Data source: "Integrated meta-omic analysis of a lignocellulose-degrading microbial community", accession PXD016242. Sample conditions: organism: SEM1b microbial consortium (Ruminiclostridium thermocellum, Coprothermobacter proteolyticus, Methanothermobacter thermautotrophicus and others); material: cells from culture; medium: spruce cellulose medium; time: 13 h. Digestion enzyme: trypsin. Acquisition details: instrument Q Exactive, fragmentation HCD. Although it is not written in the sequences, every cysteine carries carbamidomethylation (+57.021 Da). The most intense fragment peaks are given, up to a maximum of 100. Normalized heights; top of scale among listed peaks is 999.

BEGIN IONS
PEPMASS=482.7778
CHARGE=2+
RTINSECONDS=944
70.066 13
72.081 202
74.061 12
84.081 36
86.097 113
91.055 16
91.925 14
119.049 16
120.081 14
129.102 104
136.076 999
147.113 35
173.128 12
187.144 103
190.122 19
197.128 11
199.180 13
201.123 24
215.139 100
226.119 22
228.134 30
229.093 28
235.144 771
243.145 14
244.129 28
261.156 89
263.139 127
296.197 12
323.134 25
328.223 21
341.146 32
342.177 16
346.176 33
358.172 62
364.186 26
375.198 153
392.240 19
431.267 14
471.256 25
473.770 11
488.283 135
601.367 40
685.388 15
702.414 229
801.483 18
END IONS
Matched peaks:
147.113	y1
261.156	y2
375.198	y3
488.283	y4
601.367	y5
702.414	y6
801.483	y7
263.139	b2
364.186	b3
129.102	y1-H2O
243.145	y2-H2O
244.129	y2-NH3
358.172	y3-NH3
471.256	y4-NH3
685.388	y6-NH3
392.240	y7-H2O(2+)
346.176	b3-H2O
235.144	a2
473.770	parent-H2O(2+)
173.128	int VT-CO
187.144	int TI-CO
197.128	int TI-H2O
201.123	int VT
215.139	int TI
228.134	int IN
229.093	int NN
328.223	int TII
342.177	int INN
72.081	Imm-V
74.061	Imm-T
84.081	Imm-K-NH3
86.097	Imm-L/I
136.076	Imm-Y
Candidates, best first:
  YVTIINNK 99%
Modified residues: none
Monoisotopic mass: 963.5389 Da
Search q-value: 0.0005
Taxon: Acetivibrio thermocellus
Precursor neutral mass: 963.541 Da
Order not shown by the fragments: none